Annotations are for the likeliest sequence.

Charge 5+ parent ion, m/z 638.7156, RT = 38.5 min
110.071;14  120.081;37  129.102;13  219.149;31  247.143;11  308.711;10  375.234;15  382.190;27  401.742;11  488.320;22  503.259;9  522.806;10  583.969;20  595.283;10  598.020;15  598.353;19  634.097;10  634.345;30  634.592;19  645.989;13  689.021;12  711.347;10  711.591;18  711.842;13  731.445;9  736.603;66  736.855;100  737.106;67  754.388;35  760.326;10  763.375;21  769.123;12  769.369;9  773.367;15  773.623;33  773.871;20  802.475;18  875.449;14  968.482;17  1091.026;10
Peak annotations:
m/z 120.08: immonium F
m/z 219.15: a2+
m/z 382.19: y7++
m/z 763.38: y7+
m/z 110.07: immonium H
m/z 247.14: b2+
m/z 595.28: y5+
Ranking:
1. VFTDELEDLARTQIRDVC[Propionamide]NHPAFEGSR (0.30)
2. anything else (0.70)

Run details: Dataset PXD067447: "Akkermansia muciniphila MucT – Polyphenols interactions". Biological source: Akkermansia muciniphila ATCC BAA-835. The proteins were cleaved with trypsin. Instrument: Orbitrap Exploris 480; fragmentation: HCD.